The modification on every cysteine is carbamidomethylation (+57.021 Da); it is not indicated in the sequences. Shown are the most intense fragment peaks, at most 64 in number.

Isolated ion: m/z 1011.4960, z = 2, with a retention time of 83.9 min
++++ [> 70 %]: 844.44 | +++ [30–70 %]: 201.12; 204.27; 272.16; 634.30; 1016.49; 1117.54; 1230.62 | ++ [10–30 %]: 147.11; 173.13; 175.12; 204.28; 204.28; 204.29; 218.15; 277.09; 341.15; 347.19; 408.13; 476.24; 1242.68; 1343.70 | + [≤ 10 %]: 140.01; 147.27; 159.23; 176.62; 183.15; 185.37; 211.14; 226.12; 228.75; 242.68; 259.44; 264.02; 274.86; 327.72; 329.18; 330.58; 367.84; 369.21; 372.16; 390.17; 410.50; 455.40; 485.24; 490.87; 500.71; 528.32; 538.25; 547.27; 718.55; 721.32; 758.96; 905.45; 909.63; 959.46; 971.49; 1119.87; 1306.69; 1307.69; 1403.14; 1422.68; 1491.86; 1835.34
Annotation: 147.11 = y1; 218.15 = y2; 347.19 = y3; 476.24 = y4; 547.27 = y5; 634.30 = y6; 844.44 = y8; 959.46 = y9; 1016.49 = y10; 1117.54 = y11; 1230.62 = y12; 1343.70 = y13; 201.12 = b2; 272.16 = b3; 905.45 = b8; 329.18 = y3-H2O; 173.13 = a2; 183.15 = internal PI-CO; 211.14 = internal PI; 277.09 = internal EM(ox); 369.21 = internal PISA; 372.16 = internal EM(ox)I-H2O; 390.17 = internal EM(ox)I; 408.13 = internal MEM(ox)
Peptide call: SLAMEM(ox)ILTGDPISAEEAK
Confidence: 0.90
Next best: SLAM(ox)EMILTGDPISAEEAK, 0.05
Same sequence; the site is what is uncertain.
Chemical formula: C85H144N20O32S2
Theoretical neutral mass: 2020.9697 Da
Mass error: +3.8 ppm
Explained intensity: 61%
Bond coverage: 14 of 18
Neutral mass: 2020.977 Da
Order not fixed by the main ion series: S1-L2, M4-M6, P12-I13

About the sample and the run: The protease used was trypsin. Instrument | Q Exactive.